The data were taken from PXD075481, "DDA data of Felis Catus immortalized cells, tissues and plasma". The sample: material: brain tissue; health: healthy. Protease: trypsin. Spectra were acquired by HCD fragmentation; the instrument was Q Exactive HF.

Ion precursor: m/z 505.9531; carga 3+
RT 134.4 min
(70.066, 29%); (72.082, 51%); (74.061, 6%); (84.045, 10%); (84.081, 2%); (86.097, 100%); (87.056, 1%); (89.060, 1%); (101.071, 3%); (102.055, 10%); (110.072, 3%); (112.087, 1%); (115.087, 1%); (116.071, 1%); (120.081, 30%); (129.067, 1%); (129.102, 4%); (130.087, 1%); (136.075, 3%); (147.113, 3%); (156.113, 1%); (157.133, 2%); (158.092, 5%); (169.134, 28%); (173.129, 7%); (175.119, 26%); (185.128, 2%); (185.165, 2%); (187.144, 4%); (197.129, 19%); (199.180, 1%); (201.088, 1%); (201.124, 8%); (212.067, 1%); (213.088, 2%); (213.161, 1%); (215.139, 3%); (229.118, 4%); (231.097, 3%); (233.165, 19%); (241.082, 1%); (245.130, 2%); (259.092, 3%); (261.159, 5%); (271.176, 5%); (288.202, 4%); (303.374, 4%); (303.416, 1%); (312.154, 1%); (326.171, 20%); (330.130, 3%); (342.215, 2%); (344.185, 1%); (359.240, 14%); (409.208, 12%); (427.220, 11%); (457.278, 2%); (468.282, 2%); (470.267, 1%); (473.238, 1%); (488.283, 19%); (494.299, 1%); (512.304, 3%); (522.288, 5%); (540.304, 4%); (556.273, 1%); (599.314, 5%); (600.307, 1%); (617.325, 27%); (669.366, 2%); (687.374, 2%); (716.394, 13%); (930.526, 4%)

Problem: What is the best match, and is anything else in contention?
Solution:
1. IFPVETLVEEAIR: 99%

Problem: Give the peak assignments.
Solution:
y1	175.119
y2	288.202
y3	359.240
y4	488.283
y5	617.325
y6	716.394
y8	930.526
b2	261.159
b4	457.278
b6	687.374
y1-NH3	158.092
y2-NH3	271.176
y3-NH3	342.215
y4-H2O	470.267
y5-H2O	599.314
b6-H2O	669.366
a2	233.165
int. AI-CO	157.133
int. PV-CO	169.134
int. AI	185.128
int. LV-CO	185.165
int. TL-CO	187.144
int. PV	197.129
int. EA	201.088
int. VE-CO	201.124
int. ET-H2O	213.088
int. LV	213.161
int. TL	215.139
int. VE	229.118
int. ET	231.097
int. EE-H2O	241.082
int. FP	245.130
int. EE	259.092
int. PVE	326.171
int. EEA	330.130
int. ETL	344.185
int. PVET	427.220
int. FPVE	473.238
int. PVETL	540.304
immonium P	70.066
immonium V	72.082
immonium T	74.061
immonium E-H2O	84.045
immonium L/I	86.097
immonium E	102.055
immonium R-NH3	112.087
immonium F	120.081

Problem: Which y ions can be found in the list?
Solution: y1, y2, y3, y4, y5, y6 and y8.